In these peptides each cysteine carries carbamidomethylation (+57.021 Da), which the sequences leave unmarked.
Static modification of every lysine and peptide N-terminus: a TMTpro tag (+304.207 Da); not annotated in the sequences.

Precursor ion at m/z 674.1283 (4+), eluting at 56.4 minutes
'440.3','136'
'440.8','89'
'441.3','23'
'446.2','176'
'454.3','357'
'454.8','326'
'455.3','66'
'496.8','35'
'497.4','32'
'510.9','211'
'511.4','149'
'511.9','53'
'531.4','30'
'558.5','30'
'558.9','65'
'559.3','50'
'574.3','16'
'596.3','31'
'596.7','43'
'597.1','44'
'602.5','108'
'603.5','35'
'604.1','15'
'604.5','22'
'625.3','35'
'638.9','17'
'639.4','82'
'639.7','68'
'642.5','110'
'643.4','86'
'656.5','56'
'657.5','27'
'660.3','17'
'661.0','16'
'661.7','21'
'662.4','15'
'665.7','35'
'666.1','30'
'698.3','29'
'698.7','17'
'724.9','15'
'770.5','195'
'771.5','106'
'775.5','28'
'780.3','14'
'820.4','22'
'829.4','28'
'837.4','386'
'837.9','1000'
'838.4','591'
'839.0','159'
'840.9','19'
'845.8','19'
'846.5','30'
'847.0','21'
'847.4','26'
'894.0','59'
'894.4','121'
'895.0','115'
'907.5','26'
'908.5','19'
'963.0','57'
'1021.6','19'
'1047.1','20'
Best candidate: LLAPAHLPQEQSQRPGHVPSAR
Confidence: near certain
Error: -0.2 ppm
Share of listed intensity explained: 39%
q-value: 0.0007
Labelled peaks:
mz,ion
440.8,y(12)+++
454.3,b(6)++
510.9,b(7)++
531.4,b(2)
602.5,b(3)
603.5,b(3) iso1
770.5,b(5)
771.5,b(5) iso1
820.4,y(8)
837.9,y(15)++
894.4,y(16)++
907.5,b(6)
908.5,b(6) iso1

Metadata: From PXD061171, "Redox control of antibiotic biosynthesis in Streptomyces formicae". Organism: Streptomyces formicae. Recorded for this sample: material: whole-cell biomass; medium: SFM agar; time: 5 days growth. Proteolytic enzyme: trypsin. Instrument: Orbitrap Eclipse, CID. Fragment m/z values are accurate only to about 0.5.